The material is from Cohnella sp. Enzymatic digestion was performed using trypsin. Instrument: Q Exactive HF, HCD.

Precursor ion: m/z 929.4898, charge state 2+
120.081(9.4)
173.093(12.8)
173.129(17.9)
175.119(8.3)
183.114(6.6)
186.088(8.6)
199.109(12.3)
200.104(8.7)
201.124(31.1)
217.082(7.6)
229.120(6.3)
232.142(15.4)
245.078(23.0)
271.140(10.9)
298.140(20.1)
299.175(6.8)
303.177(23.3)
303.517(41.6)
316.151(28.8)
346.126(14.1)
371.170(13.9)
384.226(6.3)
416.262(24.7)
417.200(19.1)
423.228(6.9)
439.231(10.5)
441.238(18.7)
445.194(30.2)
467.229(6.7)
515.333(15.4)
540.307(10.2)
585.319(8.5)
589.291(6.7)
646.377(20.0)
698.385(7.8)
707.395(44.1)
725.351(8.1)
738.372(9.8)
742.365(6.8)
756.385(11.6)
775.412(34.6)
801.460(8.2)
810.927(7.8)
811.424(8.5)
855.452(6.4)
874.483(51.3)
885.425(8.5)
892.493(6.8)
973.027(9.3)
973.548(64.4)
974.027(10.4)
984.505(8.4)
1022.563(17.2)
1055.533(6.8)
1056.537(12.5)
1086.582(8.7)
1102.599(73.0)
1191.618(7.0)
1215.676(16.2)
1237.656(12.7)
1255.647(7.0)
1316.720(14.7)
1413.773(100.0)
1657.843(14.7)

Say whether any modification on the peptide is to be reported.
None to report.

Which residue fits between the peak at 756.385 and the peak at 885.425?
Peak-to-peak difference 129.040; matches glutamate (E), residue mass 129.043.

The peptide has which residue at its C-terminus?
Arginine, symbol R.

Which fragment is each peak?
175.119 [y1 +R], 232.142 [y2 +G], 303.177 [y3 +A], 416.262 [y4 +L], 515.333 [y5 +V], 646.377 [y6 +M], 775.412 [y7 +E], 874.483 [y8 +V], 973.548 [y9 +V], 1102.599 [y10 +E], 1215.676 [y11 +L], 1316.720 [y12 +T], 1413.773 [y13 +P], 707.395 [y13²⁺], 1657.843 [y15 +DE], 201.124 [b2 +VT], 316.151 [b3 +D], 445.194 [b4 +E], 756.385 [b7 +PTL], 885.425 [b8 +E], 984.505 [b9 +V], 698.385 [y13-H2O²⁺], 183.114 [b2-H2O], 298.140 [b3-H2O], 738.372 [b7-H2O], 173.129 [a2], 417.200 [a4], 199.109 [int(PT)], 217.082 [int(TD)], 229.120 [int(EV)], 245.078 [int(DE)], 346.126 [int(TDE)], 441.238 [int(EPTL)], 540.307 [int(PTLEV)]

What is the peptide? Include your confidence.
1) VTDEPTLEVVEMVLAGR	secure

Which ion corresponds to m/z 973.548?
The ion observed at m/z 973.548 is y9. It represents the last 9 residues (VVEMVLAGR), charge 1+.